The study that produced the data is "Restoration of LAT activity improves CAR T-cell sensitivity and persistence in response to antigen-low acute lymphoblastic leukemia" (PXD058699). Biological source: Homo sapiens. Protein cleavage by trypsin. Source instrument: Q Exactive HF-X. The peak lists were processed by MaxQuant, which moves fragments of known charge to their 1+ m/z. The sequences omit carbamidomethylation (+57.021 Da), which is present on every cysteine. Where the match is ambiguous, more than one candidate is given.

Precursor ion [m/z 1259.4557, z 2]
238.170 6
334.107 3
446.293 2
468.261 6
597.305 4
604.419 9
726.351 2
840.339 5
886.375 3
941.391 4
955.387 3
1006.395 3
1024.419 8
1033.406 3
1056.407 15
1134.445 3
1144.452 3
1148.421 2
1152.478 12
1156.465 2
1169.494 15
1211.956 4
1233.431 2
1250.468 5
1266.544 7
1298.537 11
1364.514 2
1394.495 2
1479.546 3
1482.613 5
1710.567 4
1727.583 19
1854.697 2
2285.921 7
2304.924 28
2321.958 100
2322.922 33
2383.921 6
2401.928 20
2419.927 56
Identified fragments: 238.170: y2, 468.261: y4, 597.305: y5, 726.351: y6, 886.375: y7, 840.339: b7, 941.391: b8, 1056.407: b9, 1169.494: b10, 1298.537: b11, 955.387: y8-H3PO4, 1364.514: y11-H3PO4, 1479.546: y12-H3PO4, 1152.478: b10-NH3, 1250.468: precursor-H2O++
Possible peptides:
  K(+4)DECSSETDLES(ph)S(ph)CEETESK(+4) (0.99)
Calculated mass: 2516.8937 Da
Explained intensity: 22%
Bond coverage: 10 of 19
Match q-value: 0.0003
From protein: Zinc finger protein Rlf (RLF, Q13129)
Protein positions: 1248-1267
Protein's organism: Homo sapiens
Neutral mass: 2516.897 Da